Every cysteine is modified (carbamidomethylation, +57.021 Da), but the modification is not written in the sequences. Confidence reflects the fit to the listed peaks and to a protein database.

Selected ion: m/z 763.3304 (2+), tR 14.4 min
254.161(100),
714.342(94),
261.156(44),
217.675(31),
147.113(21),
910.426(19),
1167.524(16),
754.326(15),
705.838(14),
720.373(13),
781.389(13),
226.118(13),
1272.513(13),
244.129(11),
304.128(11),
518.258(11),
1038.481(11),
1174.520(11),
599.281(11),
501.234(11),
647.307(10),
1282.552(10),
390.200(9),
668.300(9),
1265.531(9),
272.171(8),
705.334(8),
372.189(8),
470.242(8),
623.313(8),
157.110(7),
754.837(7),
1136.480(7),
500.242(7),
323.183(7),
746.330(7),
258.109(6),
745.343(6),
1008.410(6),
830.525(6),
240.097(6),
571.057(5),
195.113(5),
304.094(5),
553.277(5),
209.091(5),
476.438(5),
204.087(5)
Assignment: RPSEES[Phospho]LEQENK
P(correct): 0.98
Monoisotopic mass: 1524.6457 Da | Mass error: +0.3 ppm | Source protein: Secretogranin-1 (CHGB, P23389) | Organism: Bos taurus | Precursor neutral mass: 1524.646 Da | Residues the ladder does not order: R1-P2, S3-E4, S6-L7
Fragment annotation: 147.11 is y1, 240.10 is int EQ-H2O, 244.13 is y2-NH3, 254.16 is b2, 258.11 is int EQ, 261.16 is y2, 323.18 is b3-H2O, 372.19 is y3-H2O, 390.20 is y3, 470.24 is b4, 500.24 is y4-H2O, 501.23 is y4-NH3, 518.26 is y4, 599.28 is b5, 647.31 is y5, 668.30 is b6-H3PO4, 714.34 is precursor-H3PO4^2, 754.33 is precursor-H2O^2, 781.39 is b7-H3PO4, 910.43 is b8-H3PO4, 1008.41 is b8, 1038.48 is b9-H3PO4, 1136.48 is b9, 1167.52 is b10-H3PO4, 1174.52 is y10-H3PO4, 1272.51 is y10

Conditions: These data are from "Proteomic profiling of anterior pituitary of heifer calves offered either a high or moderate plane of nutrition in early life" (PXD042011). The sample under study is from Bos taurus. Sample details: material: anterior pituitary; time: 21 weeks of age. Enzyme: trypsin. Spectra were acquired by HCD fragmentation; the instrument was Q Exactive HF.